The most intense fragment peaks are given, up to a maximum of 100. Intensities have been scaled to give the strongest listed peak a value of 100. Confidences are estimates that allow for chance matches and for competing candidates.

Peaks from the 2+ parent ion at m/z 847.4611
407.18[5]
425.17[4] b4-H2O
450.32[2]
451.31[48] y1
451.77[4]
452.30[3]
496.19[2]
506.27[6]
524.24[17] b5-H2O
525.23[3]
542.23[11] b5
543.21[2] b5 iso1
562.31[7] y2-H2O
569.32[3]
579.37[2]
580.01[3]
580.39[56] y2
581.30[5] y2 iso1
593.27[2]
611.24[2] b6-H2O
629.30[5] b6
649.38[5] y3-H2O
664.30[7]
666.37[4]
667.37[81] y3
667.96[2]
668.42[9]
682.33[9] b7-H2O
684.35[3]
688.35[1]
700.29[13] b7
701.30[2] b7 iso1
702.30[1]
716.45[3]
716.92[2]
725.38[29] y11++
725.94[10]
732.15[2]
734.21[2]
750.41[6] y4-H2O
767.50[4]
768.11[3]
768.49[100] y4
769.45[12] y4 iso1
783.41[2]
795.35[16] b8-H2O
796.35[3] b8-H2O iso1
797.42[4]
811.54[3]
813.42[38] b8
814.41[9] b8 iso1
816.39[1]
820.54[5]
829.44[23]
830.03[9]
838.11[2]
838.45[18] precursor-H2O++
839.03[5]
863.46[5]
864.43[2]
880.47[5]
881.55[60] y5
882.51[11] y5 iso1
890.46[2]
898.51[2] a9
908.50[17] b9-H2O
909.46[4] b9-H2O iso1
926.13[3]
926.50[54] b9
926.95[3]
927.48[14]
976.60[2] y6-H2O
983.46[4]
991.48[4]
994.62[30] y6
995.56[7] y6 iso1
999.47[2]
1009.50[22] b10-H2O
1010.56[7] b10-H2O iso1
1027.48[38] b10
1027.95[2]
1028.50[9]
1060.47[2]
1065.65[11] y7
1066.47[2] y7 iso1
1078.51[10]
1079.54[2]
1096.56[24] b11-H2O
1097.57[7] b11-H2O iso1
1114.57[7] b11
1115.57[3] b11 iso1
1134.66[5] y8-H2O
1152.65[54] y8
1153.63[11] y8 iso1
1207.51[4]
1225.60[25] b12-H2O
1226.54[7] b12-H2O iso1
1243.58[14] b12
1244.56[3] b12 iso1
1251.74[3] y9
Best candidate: EDPTVSALLTSEK[TMTpro]
Probability correct: 99%
Modifications: a TMTpro tag on K13
Chemical formula: C67[13C]7H125N15[15N]2O27
Mass error: -1.8 ppm
Bond coverage: 10 of 12
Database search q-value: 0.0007
Organism: Homo sapiens
Order taken from the database: E1-D2, P3-T4

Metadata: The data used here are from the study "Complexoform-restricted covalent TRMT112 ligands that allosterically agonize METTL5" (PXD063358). Species of origin: Homo sapiens. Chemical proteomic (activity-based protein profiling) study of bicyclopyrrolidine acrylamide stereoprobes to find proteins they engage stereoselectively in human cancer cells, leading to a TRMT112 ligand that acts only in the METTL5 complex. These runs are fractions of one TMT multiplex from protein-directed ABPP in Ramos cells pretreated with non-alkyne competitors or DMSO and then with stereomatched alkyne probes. Experimental condition: strain: Ramos; material: cells; extract: streptavidin enrichment of probe-labelled proteins (protein-directed ABPP); method: TMT multiplex, MS3, Orbitrap; multiplexed conditions: DMSO or competitors FWG-1A, FWG-1B, FWG-2A, FWG-2B (50 µM, 3 h) followed by alkyne probes FWG-3A, FWG-3B, FWG-4A, FWG-4B (10 µM, 1 h); fraction: 04. Digestion: trypsin. Peptides were fragmented with CID. Low-resolution MS/MS; allow 0.5 m/z on fragment masses.